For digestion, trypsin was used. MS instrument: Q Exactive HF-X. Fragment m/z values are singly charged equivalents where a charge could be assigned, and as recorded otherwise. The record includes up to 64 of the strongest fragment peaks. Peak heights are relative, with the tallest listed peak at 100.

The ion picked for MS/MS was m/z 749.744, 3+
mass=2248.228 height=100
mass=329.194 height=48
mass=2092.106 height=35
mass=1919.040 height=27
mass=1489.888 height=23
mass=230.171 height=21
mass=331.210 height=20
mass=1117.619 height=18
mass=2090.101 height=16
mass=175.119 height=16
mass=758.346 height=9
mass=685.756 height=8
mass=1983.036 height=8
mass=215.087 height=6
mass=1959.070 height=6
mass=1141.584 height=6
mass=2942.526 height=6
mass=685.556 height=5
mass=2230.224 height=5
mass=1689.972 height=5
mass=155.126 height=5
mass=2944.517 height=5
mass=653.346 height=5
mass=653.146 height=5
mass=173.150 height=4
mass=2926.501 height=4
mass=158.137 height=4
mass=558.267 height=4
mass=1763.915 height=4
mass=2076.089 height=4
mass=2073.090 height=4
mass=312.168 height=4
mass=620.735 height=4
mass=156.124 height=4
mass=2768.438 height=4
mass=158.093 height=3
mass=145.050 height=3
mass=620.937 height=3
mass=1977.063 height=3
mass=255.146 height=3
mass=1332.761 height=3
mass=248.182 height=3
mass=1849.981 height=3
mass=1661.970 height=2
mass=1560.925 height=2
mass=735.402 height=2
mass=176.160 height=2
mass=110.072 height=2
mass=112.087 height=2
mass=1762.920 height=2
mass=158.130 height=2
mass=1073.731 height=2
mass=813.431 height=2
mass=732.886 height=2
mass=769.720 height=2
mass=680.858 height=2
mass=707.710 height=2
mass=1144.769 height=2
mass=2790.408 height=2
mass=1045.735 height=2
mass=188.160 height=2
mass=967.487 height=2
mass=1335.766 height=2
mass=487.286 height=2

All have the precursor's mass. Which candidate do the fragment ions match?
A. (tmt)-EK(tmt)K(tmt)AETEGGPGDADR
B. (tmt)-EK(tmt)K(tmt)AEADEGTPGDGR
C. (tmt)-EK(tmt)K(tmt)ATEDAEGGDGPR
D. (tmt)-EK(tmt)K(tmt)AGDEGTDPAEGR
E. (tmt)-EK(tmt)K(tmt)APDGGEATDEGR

C
Ion matches (b and y): 5 for A, 4 for B, 10 for C, 4 for D and 4 for E.

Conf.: very high, 99%
Peak identities: y1 175.119, y3 329.194, y6 558.267, y8 758.346, b3 1073.731, b4 1144.769, b7 1489.888, b8 1560.925, b9 1689.972, b12 1919.040, y1-NH3 158.093, y2-NH3 255.146, y3-NH3 312.168, a3 1045.735, a9 1661.970, imm R-NH3 112.087, cleaved tag 230.171